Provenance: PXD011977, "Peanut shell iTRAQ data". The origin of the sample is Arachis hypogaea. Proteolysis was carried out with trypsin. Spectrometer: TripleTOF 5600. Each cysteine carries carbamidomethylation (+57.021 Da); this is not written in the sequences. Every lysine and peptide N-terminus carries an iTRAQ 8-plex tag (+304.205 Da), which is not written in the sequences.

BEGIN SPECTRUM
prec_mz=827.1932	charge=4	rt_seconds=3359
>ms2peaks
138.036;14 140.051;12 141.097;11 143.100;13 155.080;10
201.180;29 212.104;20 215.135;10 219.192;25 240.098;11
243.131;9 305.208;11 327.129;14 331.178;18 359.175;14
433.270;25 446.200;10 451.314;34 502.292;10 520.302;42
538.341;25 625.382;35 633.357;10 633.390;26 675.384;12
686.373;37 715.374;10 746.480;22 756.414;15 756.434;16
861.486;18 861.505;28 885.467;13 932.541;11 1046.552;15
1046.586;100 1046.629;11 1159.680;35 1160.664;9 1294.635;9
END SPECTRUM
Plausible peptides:
1. QSLIN[Deamidated]AGGIIEQSFLPGGFSVEMSSK, probability 0.99
Mods: deamidation on N5 | Elemental formula: C133[13C]14H237N35[15N]2O46S | Error: -1.1 ppm | Measured neutral mass: 3304.744 Da
Peak labels:
int(PGG): 212.104
int(PGGF): 359.175
b(1)+: 433.270
y(1)+: 451.314
b(2)-H2O+: 502.292
b(2)+: 520.302
y(2)+: 538.341
y(3)+: 625.382
b(3)+: 633.390
y(11)++: 715.374
b(4)+: 746.480
y(4)+: 756.414
b(5)+: 861.505
y(5)+: 885.467
b(6)+: 932.541
b(8)+: 1046.586
b(9)+: 1159.680